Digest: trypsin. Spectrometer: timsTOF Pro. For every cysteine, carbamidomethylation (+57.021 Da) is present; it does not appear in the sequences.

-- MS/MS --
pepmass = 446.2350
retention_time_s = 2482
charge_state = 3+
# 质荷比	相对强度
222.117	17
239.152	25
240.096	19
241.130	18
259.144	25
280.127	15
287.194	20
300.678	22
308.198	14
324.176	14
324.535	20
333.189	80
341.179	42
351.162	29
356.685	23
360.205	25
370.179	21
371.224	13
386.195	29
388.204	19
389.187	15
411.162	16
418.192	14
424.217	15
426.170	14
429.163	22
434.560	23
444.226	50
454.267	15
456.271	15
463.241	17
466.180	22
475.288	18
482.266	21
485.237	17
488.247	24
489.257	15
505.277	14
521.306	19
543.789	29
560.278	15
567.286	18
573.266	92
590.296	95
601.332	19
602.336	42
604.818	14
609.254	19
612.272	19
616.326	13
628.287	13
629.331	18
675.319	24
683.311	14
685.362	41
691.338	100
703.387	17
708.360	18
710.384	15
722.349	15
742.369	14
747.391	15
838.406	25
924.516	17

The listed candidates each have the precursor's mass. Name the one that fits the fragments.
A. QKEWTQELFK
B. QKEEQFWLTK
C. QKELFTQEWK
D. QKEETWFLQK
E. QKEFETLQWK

QKELFTQEWK (C). Matched fragment ions of the b and y series: 1 for A, 1 for B, 6 for C, 1 for D and 2 for E.

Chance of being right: 0.99
Peak annotations: 239.152 b2-H2O, 333.189 y2, 371.224 KEL internal, 444.226 y3-H2O, 482.266 b4-NH3, 573.266 y4-NH3, 590.296 y4, 604.818 y9++, 629.331 b5-NH3, 691.338 y5, 747.391 b6, 838.406 y6